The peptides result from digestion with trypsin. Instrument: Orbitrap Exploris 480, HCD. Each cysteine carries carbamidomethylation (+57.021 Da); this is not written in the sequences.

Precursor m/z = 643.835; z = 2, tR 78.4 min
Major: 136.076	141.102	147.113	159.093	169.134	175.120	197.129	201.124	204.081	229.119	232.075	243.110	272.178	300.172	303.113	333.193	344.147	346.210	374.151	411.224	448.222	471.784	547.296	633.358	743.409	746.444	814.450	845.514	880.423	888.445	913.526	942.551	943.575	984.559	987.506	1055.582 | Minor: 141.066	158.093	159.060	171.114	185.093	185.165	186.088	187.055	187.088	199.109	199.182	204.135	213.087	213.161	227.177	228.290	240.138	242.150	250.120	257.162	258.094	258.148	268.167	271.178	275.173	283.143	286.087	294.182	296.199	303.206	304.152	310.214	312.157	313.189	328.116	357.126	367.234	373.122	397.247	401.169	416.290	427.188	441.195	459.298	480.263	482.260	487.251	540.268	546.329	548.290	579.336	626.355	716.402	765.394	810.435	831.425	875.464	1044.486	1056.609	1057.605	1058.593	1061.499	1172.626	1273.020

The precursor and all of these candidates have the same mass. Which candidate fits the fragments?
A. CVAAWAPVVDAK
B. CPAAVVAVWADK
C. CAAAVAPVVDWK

C fits best. The b and y ions that match come to 1 for A, 2 for B and 12 for C.

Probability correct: 99%
Annotation:
147.113 y1
333.193 y2
448.222 y3
547.296 y4
743.409 y6
814.450 y7
913.526 y8
984.559 y9
1055.582 y10
232.075 b2
303.113 b3
374.151 b4
204.081 a2
242.150 int(AAV)
268.167 int(VAP)
296.199 int(PVV)
313.189 int(AAAV)
367.234 int(VAPV)
411.224 int(PVVD)
159.093 immonium W